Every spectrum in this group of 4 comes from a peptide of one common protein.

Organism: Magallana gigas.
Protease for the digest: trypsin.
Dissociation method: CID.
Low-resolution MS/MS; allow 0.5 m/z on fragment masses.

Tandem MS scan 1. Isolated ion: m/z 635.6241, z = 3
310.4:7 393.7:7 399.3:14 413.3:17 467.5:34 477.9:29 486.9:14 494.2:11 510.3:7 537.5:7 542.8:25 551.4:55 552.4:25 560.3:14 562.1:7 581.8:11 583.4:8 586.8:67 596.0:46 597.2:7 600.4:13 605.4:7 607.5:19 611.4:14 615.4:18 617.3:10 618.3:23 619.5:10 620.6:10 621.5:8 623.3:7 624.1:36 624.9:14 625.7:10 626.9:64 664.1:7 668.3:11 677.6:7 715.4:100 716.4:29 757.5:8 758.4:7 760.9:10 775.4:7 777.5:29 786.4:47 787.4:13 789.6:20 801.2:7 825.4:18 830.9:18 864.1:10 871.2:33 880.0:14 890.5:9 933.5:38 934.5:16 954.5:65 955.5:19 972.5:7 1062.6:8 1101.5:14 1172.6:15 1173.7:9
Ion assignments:
310.4  y2
715.4  y5
786.4  y6
393.7  y6++
933.5  y7
467.5  y7++
1062.6  y8
624.9  y9++
972.5  b8
486.9  b8++
560.3  b9++
596.0  b10++
677.6  b11++
510.3  b5-H2O
825.4  b7-H2O
413.3  b7-H2O++
954.5  b8-H2O
477.9  b8-H2O++
1101.5  b9-H2O
551.4  b9-H2O++
1172.6  b10-H2O
668.3  b11-H2O++
789.6  b13-H2O++
871.2  b14-H2O++
586.8  b10-H2O++ or y14-H2O+++
716.4  y5 isotope
787.4  y6 isotope
934.5  y7 isotope
955.5  b8-H2O isotope
1173.7  b10-H2O isotope
Candidate: EGGQREWEFAYNQYK (0.99)

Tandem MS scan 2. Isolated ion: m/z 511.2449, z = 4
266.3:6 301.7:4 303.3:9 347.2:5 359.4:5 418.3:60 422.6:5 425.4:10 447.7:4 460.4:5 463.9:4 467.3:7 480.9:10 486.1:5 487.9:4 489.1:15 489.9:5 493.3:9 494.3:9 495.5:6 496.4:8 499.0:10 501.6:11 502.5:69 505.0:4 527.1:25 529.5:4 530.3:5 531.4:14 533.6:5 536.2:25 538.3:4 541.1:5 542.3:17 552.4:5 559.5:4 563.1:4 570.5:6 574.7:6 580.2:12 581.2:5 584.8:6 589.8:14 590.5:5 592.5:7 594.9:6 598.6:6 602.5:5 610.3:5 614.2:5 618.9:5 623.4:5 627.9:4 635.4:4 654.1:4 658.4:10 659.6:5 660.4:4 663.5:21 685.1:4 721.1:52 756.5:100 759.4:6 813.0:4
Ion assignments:
303.3  y2
418.3  y3
531.4  y4
602.5  y5
589.8  b10++
663.5  b11++
721.1  b12++
756.5  b13++
Candidate: KYSTAFHDDLFDALDQR (0.99)

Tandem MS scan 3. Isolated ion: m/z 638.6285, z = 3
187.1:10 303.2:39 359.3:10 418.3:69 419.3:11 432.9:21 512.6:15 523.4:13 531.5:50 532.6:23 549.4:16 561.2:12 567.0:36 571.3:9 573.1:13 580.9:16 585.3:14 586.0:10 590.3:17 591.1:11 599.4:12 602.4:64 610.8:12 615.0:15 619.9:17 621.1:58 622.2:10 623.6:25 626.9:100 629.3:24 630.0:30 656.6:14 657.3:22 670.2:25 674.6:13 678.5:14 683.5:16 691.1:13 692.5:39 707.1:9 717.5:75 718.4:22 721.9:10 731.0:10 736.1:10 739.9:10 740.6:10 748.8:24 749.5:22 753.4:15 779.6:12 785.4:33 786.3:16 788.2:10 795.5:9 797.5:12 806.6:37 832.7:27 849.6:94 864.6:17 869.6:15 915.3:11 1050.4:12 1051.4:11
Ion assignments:
303.2  y2
418.3  y3
531.5  y4
602.4  y5
717.5  y6
359.3  y6++
864.6  y7
432.9  y7++
832.7  y14++
599.4  b10++
692.5  b12++
806.6  b14++
590.3  b10-H2O++
683.5  b12-H2O++
739.9  b13-H2O++
797.5  b14-H2O++
419.3  y3 isotope
532.6  y4 isotope
718.4  y6 isotope
Candidate: YSTAFHDDLFDALDQR (0.99)

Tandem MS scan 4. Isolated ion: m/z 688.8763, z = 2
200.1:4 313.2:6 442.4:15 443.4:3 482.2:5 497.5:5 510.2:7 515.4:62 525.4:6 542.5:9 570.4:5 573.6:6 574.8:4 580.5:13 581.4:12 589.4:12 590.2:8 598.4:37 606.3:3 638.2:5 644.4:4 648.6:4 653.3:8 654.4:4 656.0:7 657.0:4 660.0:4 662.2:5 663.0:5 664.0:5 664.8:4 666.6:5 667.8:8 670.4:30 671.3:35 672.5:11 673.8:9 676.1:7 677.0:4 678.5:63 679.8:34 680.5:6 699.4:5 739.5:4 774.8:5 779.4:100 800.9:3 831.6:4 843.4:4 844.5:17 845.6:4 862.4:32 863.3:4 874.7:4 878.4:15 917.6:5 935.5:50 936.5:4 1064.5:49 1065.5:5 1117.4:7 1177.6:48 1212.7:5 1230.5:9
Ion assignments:
515.4  y5
678.5  y6
779.4  y7
878.4  y8
935.5  y9
1064.5  y10
1177.6  y11
589.4  y11++
200.1  b2
313.2  b3
442.4  b4
598.4  b6
699.4  b7
862.4  b8
1117.4  b11
1230.5  b12
917.6  y9-H2O
482.2  b5-NH3
844.5  b8-H2O
1212.7  b12-H2O
570.4  a6
580.5  y11-H2O++ or b6-H2O
679.8  p-H2O++
443.4  b4 isotope
845.6  b8-H2O isotope
863.3  b8 isotope
936.5  y9 isotope
1065.5  y10 isotope
Candidate: AQIEGVTYPASIK (0.99)

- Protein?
  Aminopeptidase N (A0A8W8MFB7).